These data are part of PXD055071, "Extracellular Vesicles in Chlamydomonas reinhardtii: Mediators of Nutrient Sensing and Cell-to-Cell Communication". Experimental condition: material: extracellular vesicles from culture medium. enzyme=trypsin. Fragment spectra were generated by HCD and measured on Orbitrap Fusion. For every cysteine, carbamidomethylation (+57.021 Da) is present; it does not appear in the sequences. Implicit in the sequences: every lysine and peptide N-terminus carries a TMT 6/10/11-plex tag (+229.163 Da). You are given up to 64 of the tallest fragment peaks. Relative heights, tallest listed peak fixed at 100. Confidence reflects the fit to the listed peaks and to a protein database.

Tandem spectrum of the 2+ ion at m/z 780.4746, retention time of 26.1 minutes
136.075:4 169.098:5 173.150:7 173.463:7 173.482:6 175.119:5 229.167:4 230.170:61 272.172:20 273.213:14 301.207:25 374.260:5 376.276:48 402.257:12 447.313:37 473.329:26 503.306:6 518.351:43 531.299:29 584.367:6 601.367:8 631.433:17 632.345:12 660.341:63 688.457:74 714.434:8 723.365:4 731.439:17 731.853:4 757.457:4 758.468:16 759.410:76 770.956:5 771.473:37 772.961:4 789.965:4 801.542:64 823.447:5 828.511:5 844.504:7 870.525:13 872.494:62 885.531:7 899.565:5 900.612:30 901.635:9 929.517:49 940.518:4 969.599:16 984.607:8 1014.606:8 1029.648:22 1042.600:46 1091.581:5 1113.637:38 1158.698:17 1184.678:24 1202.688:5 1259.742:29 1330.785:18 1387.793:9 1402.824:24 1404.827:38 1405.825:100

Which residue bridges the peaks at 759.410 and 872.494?
Observed difference: 113.084. Matching residue: leucine or isoleucine (L/I). Residue mass: 113.084.

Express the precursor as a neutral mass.
1558.935 Da, obtained as 2 × (m/z − 1.00728).

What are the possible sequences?
ATEEVLGLAAK
Assignment confidence: 0.99

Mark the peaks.
y1 376.276, y2 447.313, y3 518.351, y4 631.433, y5 688.457, y6 801.542, y7 900.612, y8 1029.648, y9 1158.698, y10 1259.742, b1 301.207, b2 402.257, b3 531.299, b4 660.341, b5 759.410, b6 872.494, b7 929.517, b8 1042.600, b9 1113.637, b10 1184.678, a1 273.213, a2 374.260, a3 503.306, a4 632.345, a6 844.504, a8 1014.606, precursor-18^2+ 771.473, intact tag 230.170

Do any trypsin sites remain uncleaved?
Count: 0.

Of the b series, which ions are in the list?
b1, b2, b3, b4, b5, b6, b7, b8, b9 and b10.